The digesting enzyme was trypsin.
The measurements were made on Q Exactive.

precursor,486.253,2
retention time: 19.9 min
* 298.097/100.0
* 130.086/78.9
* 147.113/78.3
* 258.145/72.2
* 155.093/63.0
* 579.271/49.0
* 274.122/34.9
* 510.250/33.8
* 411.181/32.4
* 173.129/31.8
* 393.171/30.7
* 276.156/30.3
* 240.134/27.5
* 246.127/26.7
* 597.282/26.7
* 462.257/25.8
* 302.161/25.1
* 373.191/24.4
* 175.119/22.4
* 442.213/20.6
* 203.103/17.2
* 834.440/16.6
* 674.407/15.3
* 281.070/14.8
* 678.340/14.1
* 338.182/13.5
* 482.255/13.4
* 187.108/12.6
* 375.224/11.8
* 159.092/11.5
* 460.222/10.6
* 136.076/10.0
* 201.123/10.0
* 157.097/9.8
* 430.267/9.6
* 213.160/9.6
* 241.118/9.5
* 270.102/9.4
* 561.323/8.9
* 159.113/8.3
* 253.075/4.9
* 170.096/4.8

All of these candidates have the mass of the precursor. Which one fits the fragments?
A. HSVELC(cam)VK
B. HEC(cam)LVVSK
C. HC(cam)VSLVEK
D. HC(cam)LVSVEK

D, HC(cam)LVSVEK. Matching the b and y ions to the spectrum gives 2 for A, 2 for B, 7 for C and 11 for D.

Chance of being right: 99%
Labelled peaks:
ion	m/z
b2	298.097
y1-NH3	130.086
y1	147.113
y2-H2O	258.145
b5-H2O	579.271
int(C(cam)L)	274.122
b4	510.250
b3	411.181
b3-H2O	393.171
y2	276.156
int(C(cam)L-CO)	246.127
b5	597.282
y4	462.257
int(C(cam)LV)	373.191
y7	834.440
y6	674.407
b6-H2O	678.340
a4	482.255
int(VS)	187.108
y3	375.224
int(C(cam)LVS)	460.222
int(LV)	213.160
a2	270.102
y5	561.323
int(VS-CO)	159.113